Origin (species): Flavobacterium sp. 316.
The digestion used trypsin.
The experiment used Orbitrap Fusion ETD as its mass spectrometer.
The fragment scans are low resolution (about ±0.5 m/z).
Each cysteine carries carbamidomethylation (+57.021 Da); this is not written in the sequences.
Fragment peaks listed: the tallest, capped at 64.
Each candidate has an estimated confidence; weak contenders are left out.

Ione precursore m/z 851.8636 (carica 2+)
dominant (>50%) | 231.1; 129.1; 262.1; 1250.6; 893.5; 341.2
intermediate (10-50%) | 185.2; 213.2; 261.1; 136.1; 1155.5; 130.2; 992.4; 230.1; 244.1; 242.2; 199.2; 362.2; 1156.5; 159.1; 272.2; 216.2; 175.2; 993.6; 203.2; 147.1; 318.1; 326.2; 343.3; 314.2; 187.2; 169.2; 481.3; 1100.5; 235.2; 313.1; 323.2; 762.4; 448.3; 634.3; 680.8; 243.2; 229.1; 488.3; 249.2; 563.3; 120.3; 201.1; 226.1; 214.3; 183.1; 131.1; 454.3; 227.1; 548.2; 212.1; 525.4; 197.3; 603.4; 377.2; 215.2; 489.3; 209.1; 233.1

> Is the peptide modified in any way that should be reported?
Yes. To report: oxidation on M7.

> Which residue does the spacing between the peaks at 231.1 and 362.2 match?
They sit 131.1 apart, and that matches methionine (M) (residue mass 131.0).

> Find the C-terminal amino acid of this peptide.
It is arginine (R).

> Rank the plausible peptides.
TEMWYVM[Oxidation]QADADAR - 99%

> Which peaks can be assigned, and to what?
- y(1) +R, 175.2
- y(8), 893.5
- y(9) +V, 992.4
- y(10) +Y, 1155.5
- b(2) +TE, 231.1
- b(3) +M, 362.2
- b(4) +W, 548.2
- y(2)-NH3, 229.1
- b(2)-H2O, 213.2
- a(2), 203.2
- imm. Y, 136.1
- imm. W, 159.1
- y(9) isotope, 993.6